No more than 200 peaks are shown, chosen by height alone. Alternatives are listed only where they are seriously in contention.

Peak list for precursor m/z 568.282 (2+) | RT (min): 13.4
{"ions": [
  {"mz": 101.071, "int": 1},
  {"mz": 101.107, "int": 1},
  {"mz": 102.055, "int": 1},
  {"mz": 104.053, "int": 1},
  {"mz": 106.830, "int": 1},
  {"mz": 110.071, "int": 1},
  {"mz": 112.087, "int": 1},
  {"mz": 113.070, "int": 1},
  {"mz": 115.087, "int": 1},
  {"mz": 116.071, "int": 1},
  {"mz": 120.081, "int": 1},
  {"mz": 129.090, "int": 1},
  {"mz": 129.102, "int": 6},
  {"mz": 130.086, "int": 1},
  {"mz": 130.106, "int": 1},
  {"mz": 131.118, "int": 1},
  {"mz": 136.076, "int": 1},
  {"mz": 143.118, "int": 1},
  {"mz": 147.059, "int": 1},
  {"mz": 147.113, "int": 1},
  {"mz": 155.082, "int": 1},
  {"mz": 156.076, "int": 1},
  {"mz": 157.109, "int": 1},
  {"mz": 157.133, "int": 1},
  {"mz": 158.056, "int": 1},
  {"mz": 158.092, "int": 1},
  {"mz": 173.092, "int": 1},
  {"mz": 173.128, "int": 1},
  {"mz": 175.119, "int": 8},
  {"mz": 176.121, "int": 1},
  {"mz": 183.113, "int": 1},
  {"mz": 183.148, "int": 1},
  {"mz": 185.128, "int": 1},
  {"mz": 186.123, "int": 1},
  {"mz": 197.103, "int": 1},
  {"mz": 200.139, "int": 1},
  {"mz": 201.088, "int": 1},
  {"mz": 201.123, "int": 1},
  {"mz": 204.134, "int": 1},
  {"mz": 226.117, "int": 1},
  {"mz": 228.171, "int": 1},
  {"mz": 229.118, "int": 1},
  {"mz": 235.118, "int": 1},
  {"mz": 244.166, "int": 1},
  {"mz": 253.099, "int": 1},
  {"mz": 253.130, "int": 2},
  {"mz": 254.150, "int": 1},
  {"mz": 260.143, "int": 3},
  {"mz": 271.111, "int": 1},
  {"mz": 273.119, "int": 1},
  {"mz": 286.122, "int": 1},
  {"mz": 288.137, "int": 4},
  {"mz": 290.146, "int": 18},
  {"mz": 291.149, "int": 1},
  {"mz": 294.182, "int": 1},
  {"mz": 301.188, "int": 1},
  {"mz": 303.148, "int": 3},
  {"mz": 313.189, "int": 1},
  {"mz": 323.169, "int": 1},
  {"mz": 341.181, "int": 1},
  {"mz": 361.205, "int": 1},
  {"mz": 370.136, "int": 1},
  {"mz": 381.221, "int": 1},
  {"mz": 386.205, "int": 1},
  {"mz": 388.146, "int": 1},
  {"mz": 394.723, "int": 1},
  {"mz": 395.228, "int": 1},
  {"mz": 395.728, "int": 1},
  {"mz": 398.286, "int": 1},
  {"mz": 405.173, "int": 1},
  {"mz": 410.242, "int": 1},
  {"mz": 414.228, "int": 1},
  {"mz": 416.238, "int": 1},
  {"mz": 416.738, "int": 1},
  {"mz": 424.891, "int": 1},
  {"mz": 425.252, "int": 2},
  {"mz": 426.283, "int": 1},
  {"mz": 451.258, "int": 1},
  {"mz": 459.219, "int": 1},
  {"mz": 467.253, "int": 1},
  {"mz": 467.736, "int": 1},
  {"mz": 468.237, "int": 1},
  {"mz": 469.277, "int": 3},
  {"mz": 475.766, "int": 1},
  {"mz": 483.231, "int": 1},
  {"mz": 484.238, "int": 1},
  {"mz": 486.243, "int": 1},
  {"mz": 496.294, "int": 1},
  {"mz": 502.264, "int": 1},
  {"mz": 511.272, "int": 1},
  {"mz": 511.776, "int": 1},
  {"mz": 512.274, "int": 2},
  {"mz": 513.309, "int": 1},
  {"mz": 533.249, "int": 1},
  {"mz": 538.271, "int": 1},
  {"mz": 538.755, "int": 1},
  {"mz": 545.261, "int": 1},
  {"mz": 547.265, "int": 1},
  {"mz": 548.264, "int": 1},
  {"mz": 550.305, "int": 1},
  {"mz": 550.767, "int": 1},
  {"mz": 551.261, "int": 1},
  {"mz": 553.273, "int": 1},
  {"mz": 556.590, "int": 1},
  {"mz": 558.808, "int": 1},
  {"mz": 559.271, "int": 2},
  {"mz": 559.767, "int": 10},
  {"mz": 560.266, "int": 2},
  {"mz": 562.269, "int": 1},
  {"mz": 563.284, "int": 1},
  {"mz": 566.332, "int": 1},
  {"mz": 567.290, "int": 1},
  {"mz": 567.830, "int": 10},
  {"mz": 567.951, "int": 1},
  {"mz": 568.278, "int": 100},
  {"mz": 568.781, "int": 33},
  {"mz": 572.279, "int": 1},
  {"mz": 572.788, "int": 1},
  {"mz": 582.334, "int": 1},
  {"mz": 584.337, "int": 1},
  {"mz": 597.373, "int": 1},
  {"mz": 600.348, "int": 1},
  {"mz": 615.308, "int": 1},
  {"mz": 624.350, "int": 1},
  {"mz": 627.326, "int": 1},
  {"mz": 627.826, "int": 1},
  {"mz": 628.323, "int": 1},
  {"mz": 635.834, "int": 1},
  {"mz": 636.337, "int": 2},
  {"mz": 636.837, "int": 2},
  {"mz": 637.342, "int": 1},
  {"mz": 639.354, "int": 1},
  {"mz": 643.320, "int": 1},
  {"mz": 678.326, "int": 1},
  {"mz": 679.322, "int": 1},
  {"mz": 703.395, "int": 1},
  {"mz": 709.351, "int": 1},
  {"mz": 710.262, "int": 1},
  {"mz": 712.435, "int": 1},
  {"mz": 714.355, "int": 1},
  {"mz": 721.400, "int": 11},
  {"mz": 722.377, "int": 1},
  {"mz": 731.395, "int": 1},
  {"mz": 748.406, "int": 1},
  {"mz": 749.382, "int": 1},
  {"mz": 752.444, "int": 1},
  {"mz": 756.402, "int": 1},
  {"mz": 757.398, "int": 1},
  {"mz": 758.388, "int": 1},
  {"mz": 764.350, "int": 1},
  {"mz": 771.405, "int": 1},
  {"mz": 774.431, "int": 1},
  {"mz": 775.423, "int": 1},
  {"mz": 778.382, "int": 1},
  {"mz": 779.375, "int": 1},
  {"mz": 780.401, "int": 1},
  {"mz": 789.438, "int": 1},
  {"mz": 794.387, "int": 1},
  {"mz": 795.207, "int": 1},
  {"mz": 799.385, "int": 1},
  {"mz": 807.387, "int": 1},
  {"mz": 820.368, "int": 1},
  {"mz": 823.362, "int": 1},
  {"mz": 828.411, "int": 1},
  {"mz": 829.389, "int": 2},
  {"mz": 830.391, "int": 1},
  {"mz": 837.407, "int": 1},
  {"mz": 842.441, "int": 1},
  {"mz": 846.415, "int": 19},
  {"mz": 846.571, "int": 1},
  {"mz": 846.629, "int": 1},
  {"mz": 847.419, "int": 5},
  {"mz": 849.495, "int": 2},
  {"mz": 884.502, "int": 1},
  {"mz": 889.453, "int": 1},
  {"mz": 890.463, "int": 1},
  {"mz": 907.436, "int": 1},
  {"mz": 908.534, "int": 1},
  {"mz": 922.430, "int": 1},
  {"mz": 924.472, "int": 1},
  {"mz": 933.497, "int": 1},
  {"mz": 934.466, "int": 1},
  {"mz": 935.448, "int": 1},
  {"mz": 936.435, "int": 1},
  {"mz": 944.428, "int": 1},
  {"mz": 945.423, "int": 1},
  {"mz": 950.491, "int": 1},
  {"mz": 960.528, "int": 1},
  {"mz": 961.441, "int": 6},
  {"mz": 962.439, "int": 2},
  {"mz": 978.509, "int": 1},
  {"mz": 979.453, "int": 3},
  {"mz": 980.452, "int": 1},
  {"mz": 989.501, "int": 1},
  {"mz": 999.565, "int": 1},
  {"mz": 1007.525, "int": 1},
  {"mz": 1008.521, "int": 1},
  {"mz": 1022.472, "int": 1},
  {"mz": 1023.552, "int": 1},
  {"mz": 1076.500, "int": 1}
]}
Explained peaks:
175.119  y1 +R
290.146  y2 +D
405.173  y3 +D
823.362  y7
922.430  y8 +V
979.453  y9 +G
426.283  b4
513.309  b5 +S
600.348  b6 +S
846.415  b8 +MD
961.441  b9 +D
157.109  y1-H2O
158.092  y1-NH3
273.119  y2-NH3
388.146  y3-NH3
197.103  b2-NH3
496.294  b5-NH3
582.334  b6-H2O
714.355  b7-NH3
828.411  b8-H2O
829.389  b8-NH3
398.286  a4
559.271  p-H2O(2+)
559.767  p-NH3(2+)
568.278  p(2+)
173.128  int(IS-CO)
183.113  int(IS-H2O)
201.123  int(IS)
104.053  Imm-M
112.087  Imm-R-NH3
176.121  y1 M+1
291.149  y2 M+1
560.266  p-NH3(2+) M+1
568.781  p(2+) M+1
830.391  b8-NH3 M+1
847.419  b8 M+1
962.439  b9 M+1
980.452  y9 M+1
Putative peptide: RGVISSMDDR
ID confidence: 99%
Formula: C44H78N16O17S
Explained intensity: 65%
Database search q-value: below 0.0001
From protein: Elongation factor G (fusA, F0REZ0)
Position in protein: 642-651
Species: Cellulophaga lytica
Precursor neutral mass: 1134.549 Da
Probable co-eluting peptide: KGLDQQTAFK (2+), giving y1 147.113, b2 186.123, y2 294.182, b7 771.405, y7 837.407, b8 842.441, y8 950.491, b9 989.501

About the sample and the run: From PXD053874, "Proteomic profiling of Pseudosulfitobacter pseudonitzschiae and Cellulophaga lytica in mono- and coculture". Species listed for the study: Cellulophaga lytica and Pseudosulfitobacter pseudonitzschiae. Recorded for this sample: material: cells from agar colonies; medium: RMAR agar (1.2% agar). Proteolytic enzyme: trypsin. Acquired on Orbitrap Exploris 480 with HCD.